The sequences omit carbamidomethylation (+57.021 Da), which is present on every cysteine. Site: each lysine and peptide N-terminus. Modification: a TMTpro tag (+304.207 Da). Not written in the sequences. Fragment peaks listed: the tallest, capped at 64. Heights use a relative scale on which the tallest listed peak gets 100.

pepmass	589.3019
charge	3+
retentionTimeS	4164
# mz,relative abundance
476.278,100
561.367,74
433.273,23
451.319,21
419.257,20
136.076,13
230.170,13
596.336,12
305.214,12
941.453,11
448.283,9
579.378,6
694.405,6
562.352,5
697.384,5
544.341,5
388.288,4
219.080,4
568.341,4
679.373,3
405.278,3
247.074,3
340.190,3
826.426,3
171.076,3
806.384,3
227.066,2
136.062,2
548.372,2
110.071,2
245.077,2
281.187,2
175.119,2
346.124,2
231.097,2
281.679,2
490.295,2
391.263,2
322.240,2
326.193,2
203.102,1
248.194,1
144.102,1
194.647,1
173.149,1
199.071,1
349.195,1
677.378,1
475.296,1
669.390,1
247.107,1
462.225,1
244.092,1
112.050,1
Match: QYTEDMDQK
Conf.: firm
PTMs: only the fixed ones
Chemical formula: C63[13C]14H122N14[15N]4O26S
Calculated mass: 1764.8849 Da
Error: -0.6 ppm
Bond coverage: 8 of 8
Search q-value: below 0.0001
Source protein: GATOR2 complex protein MIOS (MIOS, Q9NXC5)
Residues: 435-443
Protein's organism: Homo sapiens
Labelled peaks:
136.076: imm. Y
281.679: y2-NH3^2+
305.214: intact tag
346.124: internal TED
405.278: a1
433.273: b1
451.319: y1
462.225: y5-NH3^2+
561.367: y2-H2O
562.352: y2-NH3
568.341: a2
579.378: y2
596.336: b2
669.390: a3
677.378: y3-NH3
679.373: b3-H2O
694.405: y3
697.384: b3
826.426: b4
941.453: b5

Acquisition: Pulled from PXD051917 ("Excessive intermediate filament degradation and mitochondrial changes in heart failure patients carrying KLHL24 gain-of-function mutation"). Origin (species): Homo sapiens. Protein cleavage by trypsin. Mass spectrometer Orbitrap Exploris 480, fragmentation HCD.